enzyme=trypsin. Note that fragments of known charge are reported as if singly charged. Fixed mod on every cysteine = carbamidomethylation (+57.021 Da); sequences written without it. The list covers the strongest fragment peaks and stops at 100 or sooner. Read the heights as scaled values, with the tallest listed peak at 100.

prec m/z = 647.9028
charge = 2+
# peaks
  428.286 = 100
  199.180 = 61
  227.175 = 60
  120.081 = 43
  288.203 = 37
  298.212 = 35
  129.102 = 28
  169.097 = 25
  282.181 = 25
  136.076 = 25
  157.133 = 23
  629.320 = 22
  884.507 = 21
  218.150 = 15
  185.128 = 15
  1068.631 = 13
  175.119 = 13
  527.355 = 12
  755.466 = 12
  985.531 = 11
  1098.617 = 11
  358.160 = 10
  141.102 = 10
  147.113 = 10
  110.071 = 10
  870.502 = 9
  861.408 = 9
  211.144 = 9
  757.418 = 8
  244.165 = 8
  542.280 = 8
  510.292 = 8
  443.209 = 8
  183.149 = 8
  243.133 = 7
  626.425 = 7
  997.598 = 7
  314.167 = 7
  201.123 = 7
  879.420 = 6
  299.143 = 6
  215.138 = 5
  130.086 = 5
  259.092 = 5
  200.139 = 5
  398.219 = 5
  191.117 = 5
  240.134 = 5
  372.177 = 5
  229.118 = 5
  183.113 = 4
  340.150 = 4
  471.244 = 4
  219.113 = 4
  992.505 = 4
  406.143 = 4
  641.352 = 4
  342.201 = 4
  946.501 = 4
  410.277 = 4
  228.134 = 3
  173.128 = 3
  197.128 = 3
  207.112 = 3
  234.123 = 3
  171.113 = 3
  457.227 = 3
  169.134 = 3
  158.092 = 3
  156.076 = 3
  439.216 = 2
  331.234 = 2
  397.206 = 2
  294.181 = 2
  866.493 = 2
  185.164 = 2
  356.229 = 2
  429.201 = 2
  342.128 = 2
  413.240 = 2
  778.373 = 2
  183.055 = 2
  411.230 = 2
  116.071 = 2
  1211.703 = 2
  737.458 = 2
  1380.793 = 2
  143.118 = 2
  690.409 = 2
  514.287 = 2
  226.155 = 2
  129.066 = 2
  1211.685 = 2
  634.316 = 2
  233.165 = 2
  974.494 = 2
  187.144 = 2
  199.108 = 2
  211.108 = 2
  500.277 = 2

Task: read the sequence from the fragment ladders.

From precursor m/z 647.9028 and charge 2+, the neutral mass comes to 1293.791 Da.

y ladder from the C-terminus, baseline water + proton = 19.018:
y1 147.113: +128.095 = K
y2 218.150: +71.037 = A
y3 331.234: +113.084 = L/I
y4 428.286: +97.052 = P
y5 527.355: +99.069 = V
y6 626.425: +99.070 = V
y7 755.466: +129.041 = E
y8 884.507: +129.041 = E
y9 997.598: +113.091 = L/I
y10 1068.631: +71.033 = A
Between the last y ion and the whole peptide (MH+): 226.17 = a mass that would fit L/I + L/I

In the b series, reading runs from the N-terminus and begins at a proton (1.007):
b2 227.175: +226.168 = a mass that would fit L/I + L/I
b3 298.212: +71.037 = A

Reading, N- to C-terminus: [gap 226.168]ALEEVVPLAK (unresolved stretches are given as masses). Any L could be I.

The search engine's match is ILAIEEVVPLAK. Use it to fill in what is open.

The gap of 226.168 is IL, calculated 226.168.
Its calculated mass is 1293.791 Da, and the precursor gives 1293.791.

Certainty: very strong
Explained peaks: [(129.102, "y1-H2O"), (130.086, "y1-NH3"), (147.113, "y1"), (199.180, "a2"), (200.139, "y2-H2O"), (201.123, "y2-NH3"), (218.150, "y2"), (227.175, "b2"), (282.181, "int(PLA)"), (298.212, "b3"), (331.234, "y3"), (340.150, "int(EEV-H2O)"), (358.160, "int(EEV)"), (372.177, "int(IEE)"), (410.277, "y4-H2O"), (428.286, "y4"), (457.227, "int(EEVV)"), (471.244, "int(IEEV)"), (527.355, "y5"), (626.425, "y6"), (737.458, "y7-H2O"), (755.466, "y7"), (866.493, "y8-H2O"), (884.507, "y8"), (997.598, "y9"), (1068.631, "y10")]